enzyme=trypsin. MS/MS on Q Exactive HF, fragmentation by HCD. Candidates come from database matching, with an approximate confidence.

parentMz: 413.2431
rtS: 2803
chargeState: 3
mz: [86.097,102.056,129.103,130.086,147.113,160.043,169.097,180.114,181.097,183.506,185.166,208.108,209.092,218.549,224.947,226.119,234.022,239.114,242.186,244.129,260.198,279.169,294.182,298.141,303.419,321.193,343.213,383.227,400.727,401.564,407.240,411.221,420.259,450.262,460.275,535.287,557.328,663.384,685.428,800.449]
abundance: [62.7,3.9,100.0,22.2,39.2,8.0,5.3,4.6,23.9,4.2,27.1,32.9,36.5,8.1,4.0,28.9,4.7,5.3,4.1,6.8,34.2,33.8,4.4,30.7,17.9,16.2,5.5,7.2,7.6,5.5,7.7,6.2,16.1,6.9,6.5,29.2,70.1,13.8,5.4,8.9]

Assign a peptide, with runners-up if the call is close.
QPLVDKPAEIK
Confidence in the match: firm, 99%

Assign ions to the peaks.
147.113: y1
260.198: y2
460.275: y4
557.328: y5
279.169: y5++
685.428: y6
343.213: y6++
800.449: y7
400.727: y7++
450.262: y8++
226.119: b2
129.103: y1-H2O
130.086: y1-NH3
242.186: y2-H2O
208.108: b2-H2O
209.092: b2-NH3
321.193: b3-H2O
420.259: b4-H2O
535.287: b5-H2O
663.384: b6-H2O
407.240: p-H2O+++
169.097: int PA
244.129: int DK
298.141: int PAE
411.221: int PAEI
86.097: immonium L/I
102.056: immonium E

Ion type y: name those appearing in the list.
y1, y2, y4, y5, y6, y7 and y8.

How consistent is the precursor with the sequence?
We calculate m/z 413.2432, so the error is -0.3 ppm.

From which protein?
[histone H3]-lysine(36) N-trimethyltransferase (Dvir\GJ13235, B4LGJ8), residues 610 to 620.